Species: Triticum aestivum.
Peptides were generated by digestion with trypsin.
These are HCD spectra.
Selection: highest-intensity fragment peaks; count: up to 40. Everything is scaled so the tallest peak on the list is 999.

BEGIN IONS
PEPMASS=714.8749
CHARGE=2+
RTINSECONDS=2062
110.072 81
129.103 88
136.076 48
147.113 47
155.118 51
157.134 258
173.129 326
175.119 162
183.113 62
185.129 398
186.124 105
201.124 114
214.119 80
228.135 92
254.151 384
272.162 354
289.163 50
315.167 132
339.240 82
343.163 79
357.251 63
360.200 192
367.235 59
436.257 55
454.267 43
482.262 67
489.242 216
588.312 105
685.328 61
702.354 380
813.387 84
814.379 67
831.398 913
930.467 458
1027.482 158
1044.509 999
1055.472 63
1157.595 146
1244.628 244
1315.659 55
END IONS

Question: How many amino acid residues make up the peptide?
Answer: It has 13 residues.

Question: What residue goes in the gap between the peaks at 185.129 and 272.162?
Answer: The peaks are 87.033 apart, matching serine (S) with residue mass 87.032.

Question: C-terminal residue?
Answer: The residue is arginine (R).

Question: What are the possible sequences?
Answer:
1. LASINVENVEANR (confident, 99%)

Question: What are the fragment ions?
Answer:
175.119	y1
289.163	y2
360.200	y3
489.242	y4
588.312	y5
702.354	y6
831.398	y7
930.467	y8
1044.509	y9
1157.595	y10
1244.628	y11
1315.659	y12
185.129	b2
272.162	b3
685.328	y6-NH3
813.387	y7-H2O
814.379	y7-NH3
1027.482	y9-NH3
254.151	b3-H2O
367.235	b4-H2O
482.262	b5-NH3
157.134	a2
173.129	int. SI-CO
183.113	int. SI-H2O
186.124	int. NV-CO
201.124	int. SI
214.119	int. NV
228.135	int. IN
315.167	int. SIN
343.163	int. NVE

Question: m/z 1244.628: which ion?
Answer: m/z 1244.628 is labelled y11, which refers to the last 11 residues (SINVENVEANR), charge 1+.